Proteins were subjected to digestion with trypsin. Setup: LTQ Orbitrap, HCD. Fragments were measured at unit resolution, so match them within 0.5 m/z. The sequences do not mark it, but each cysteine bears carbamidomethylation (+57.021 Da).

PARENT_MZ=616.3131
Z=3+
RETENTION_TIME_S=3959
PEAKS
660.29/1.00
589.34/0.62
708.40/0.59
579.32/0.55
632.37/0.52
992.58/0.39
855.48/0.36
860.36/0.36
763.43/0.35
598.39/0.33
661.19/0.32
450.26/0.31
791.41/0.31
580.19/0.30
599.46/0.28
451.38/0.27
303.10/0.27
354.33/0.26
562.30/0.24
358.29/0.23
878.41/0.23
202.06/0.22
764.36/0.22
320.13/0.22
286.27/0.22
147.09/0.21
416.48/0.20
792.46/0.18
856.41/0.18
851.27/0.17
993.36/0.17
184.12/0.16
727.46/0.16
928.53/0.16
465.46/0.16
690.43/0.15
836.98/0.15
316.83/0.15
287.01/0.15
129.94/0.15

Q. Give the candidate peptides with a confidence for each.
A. YRVIGAMSNFEEFRK, 99%

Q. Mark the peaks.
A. y1 (147.09), y2-17 or b5-18^2 (286.27), y2 or b2-17 (303.10), b2 (320.13), y3 (450.26), y4-17 or y14^3 (562.30), y4 (579.32), b5 (589.34), a6 (632.37), b6 (660.29), b6 isotope (661.19), b12-18^2 or y5-18 (690.43), y5 (708.40), b7 (791.41), b7 isotope (792.46), b14^2 (851.27), y6 (855.48), y6 isotope (856.41), b8 (878.41), b9 (992.58)